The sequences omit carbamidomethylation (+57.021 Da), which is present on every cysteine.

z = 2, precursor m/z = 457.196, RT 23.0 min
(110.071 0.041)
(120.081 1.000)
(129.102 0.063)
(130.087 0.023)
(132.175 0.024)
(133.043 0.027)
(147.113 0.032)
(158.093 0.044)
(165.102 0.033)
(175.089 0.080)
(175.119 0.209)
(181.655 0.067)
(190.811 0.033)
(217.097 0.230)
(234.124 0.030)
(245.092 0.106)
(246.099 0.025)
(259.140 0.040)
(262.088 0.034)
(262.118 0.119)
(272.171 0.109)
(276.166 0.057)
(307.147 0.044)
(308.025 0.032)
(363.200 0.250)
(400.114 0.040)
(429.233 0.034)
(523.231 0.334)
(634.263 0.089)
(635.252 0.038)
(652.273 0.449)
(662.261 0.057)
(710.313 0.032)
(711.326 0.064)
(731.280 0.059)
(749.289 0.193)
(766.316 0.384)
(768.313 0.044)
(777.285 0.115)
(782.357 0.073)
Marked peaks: 175.12: y1 +R | 276.17: y2 +T | 363.20: y3 +S | 523.23: y4 +C | 652.27: y5 +E | 766.32: y6 +N | 262.12: b2 +FN | 158.09: y1-NH3 | 259.14: y2-NH3 | 634.26: y5-H2O | 635.25: y5-NH3 | 749.29: y6-NH3 | 245.09: b2-NH3 | 234.12: a2 | 120.08: immonium F | 133.04: immonium C(cam)
Plausible peptides:
  FNECSTR | 0.99
Modified residues: only the fixed ones
Matched intensity: 71%
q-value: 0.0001
Protein match: Uncharacterized protein Rv2574 (Rv2574, P9WL87)
Location: 93-99
Species: Mycobacterium tuberculosis
Order taken from the database: none

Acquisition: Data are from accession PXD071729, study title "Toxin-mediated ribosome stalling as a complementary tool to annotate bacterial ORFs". This sample is of Mycobacterium tuberculosis H37Rv origin. The study uses induction of the ribosome-stalling toxin VapC4 in Mycobacterium tuberculosis to find newly synthesized proteins and help annotate open reading frames. A vapC4 expression plasmid was induced (or not) with anhydrotetracycline in a parental strain and a vapBC4 deletion strain, and nascent proteins were labelled and enriched. Digestion enzyme: trypsin. The instrument used was Orbitrap Eclipse.